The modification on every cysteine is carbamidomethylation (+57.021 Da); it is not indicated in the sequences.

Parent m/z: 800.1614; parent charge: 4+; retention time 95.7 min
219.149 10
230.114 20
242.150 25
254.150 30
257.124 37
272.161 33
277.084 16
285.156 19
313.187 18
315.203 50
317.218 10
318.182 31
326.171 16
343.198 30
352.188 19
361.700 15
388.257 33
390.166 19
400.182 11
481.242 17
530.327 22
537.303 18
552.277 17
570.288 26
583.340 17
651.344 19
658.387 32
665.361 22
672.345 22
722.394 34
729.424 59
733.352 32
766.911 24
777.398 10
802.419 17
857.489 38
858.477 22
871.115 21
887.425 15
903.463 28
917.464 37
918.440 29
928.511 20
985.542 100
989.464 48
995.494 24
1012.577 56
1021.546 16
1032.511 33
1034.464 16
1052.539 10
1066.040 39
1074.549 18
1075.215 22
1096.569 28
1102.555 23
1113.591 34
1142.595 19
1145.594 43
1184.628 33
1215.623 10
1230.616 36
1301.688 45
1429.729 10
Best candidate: AAEGAGLYGQALQIAVDEAGQAQGAQAQAAAVAK - firm, 99%
Modified residues: none
Formula: C136H221N41O48
Precursor error: +1.6 ppm
Cleavages seen: 17 of 33
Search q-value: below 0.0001
Organism: Myxococcus xanthus
Measured neutral mass: 3196.616 Da
Order taken from the database: A1-A5, G6-L7, G9-Q10, I14-Q21, V32-K34
Annotation:
AGL internal	242.15
GQA internal	257.12
QAL internal	313.19
y3	317.22
y4	388.26
b5	400.18
y6	530.33
b7-H2O	552.28
b7	570.29
y7	658.39
y8	729.42
b8	733.35
y9	857.49
b10	918.44
y10	928.51
y11	985.54
b11	989.46
y12-NH3	1096.57
b12	1102.56
y12	1113.59
y13	1184.63
b13	1230.62
Probably co-isolated: ATGLFVAIGHTPNTELFQGVLETHQGGYLK (4+), giving b3 230.11, b4 343.20, y5 537.30, y6 665.36, y7 802.42, y8 903.46, y9 1032.51, y10 1145.59, y12 1301.69

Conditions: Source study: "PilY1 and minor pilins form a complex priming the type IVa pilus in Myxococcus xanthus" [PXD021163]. The sample under study is from Myxococcus xanthus DK 1622. Conditions of this sample: strain: DK1622 derivative. For digestion, trypsin was used. Instrument used: Q Exactive.